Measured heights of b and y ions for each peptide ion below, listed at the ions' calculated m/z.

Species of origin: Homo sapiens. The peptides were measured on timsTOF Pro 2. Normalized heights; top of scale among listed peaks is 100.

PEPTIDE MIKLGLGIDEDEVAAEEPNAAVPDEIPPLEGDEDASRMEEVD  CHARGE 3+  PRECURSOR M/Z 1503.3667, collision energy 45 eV
826.5219 80 b(8)
894.8832 51 y(16)(2+)
1121.9865 100 y(20)(2+)
1133.5673 98 b(22)(2+)
1171.5206 56 y(21)(2+)
1348.1056 51 y(25)(2+)
1360.6704 95 b(26)(2+)
1664.8107 59 b(32)(2+)

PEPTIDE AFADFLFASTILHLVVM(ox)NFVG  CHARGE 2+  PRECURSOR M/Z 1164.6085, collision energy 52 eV
405.1768 57 b(4)
552.2453 32 b(5)
583.2545 71 y(5)
665.3293 76 b(6)
682.3229 38 y(6)
1297.6827 21 b(12)
1358.7501 38 y(12)
1445.7821 40 y(13)
1516.8192 100 y(14)
1547.8257 17 b(14)
1646.8940 54 b(15)

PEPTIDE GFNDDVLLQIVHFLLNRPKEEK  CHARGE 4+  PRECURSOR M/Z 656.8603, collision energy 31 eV
434.1670 16 b(4)
563.8326 34 y(9)(2+)
630.3457 55 y(5)
648.2624 73 b(6)
705.8962 70 y(11)(2+)
755.4304 17 y(12)(2+)
876.0018 39 y(14)(2+)
900.4897 16 y(7)
932.5438 67 y(15)(2+)
989.0858 100 y(16)(2+)
1013.5738 19 y(8)
1153.6470 64 y(19)(2+)
1273.7263 61 y(10)
1410.7852 16 y(11)
1509.8536 17 y(12)

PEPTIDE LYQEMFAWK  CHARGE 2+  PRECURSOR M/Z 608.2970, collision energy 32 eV
333.1921 28 y(2)
404.2292 86 y(3)
551.2977 100 y(4)
939.4393 28 y(7)
1102.5027 67 y(8)

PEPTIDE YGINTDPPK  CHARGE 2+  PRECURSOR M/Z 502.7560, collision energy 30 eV
244.1656 13 y(2)
334.1761 4 b(3)
341.2183 100 y(3)
448.2191 4 b(4)
456.2453 16 y(4)
549.2667 4 b(5)
664.2937 26 b(6)
671.3359 10 y(6)
784.4199 24 y(7)
841.4414 9 y(8)

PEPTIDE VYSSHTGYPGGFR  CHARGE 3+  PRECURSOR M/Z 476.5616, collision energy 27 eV
267.1452 32 y(5)(2+)
322.1874 34 y(2)
379.2088 22 y(3)
436.2303 75 y(4)
496.2408 44 y(9)(2+)
525.2380 34 b(10)(2+)
533.2831 100 y(5)
539.7569 31 y(10)(2+)
574.2620 32 b(5)
583.2729 35 y(11)(2+)
664.8046 25 y(12)(2+)
675.3097 8 b(6)
696.3464 19 y(6)
753.3679 43 y(7)
854.4155 37 y(8)
991.4744 8 y(9)
1165.5385 21 y(11)